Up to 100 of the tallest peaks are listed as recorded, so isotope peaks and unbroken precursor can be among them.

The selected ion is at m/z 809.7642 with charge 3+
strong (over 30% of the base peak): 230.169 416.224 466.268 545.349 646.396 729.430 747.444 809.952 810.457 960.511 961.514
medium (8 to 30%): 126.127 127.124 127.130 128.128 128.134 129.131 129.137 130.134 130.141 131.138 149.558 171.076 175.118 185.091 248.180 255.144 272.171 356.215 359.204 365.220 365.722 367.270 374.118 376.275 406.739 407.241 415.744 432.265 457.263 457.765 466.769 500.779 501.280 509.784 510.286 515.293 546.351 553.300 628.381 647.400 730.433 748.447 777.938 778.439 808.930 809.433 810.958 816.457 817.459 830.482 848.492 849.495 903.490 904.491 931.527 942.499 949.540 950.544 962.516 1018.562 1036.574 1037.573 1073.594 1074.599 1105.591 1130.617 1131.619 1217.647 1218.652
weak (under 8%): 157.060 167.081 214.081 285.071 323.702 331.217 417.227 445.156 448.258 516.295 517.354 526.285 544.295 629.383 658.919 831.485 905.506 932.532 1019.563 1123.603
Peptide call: [+229.1629]-TTITTTTSSSSGLGSSTIVGSPR
Confidence in the match: 0.99
PTMs: a TMT 6/10/11-plex tag on the N-terminus | Theoretical neutral mass: 2426.2703 Da | Error: +0.2 ppm | Bond coverage: 22 of 22 | From protein: Myeloid associated differentiation marker (MYADM, A0A8D1RZD6) | Protein positions: 77-99 | Taxon: Sus scrofa
Assigned peaks: reporter at 126.127, reporter at 127.124, reporter at 127.130, reporter at 128.128, reporter at 128.134, reporter at 129.131, reporter at 129.137, reporter at 130.134, reporter at 130.141, reporter at 131.138, int SP-H2O at 167.081, y1 at 175.118, int SP at 185.091, tag ion at 230.169, y2-NH3 at 255.144, y2 at 272.171, b1 at 331.217, y7-H2O^2+ at 356.215, y3 at 359.204, y7^2+ at 365.220, y7^2+ 13C at 365.722, y4 at 416.224, y4 13C at 417.227, b2 at 432.265, y5 at 515.293, y5 13C at 516.295, a3 at 517.354, b3 at 545.349, b3 13C at 546.351, y6 at 628.381, y6 13C at 629.383, b4 at 646.396, b4 13C at 647.400, y7 at 729.430, y7 13C at 730.433, b5 at 747.444, b5 13C at 748.447, y8 at 816.457, y8 13C at 817.459, b6-H2O at 830.482, b6-H2O 13C at 831.485, b6 at 848.492, b6 13C at 849.495, y9 at 903.490, y9 13C at 904.491, b7-H2O at 931.527, b7-H2O 13C at 932.532, y10-H2O at 942.499, b7 at 949.540, b7 13C at 950.544, y10 at 960.511, y10 13C at 961.514, y10 13C2 at 962.516, b8-H2O at 1018.562, b8-H2O 13C at 1019.563, b8 at 1036.574, b8 13C at 1037.573, y11 at 1073.594, y11 13C at 1074.599, b9-H2O at 1105.591, b9 at 1123.603, y12 at 1130.617, y12 13C at 1131.619, y13 at 1217.647, y13 13C at 1218.652

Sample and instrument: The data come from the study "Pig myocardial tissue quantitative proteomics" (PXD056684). Sampled organism(s): Sus scrofa domesticus. The study asks how low cumulative doses of doxorubicin affect the myocardium of pigs with pre-existing left ventricular pressure overload from aortic banding. Sixteen pigs were split into control, doxorubicin, banding and banding plus doxorubicin groups, and the heart tissue was analysed by TMT10plex quantitative proteomics, with groups mixed within each multiplex run. Recorded for this sample: strain: Large White; material: myocardial tissue. Cleavage enzyme: trypsin. The instrument in this experiment was Orbitrap Fusion; ions were fragmented by HCD.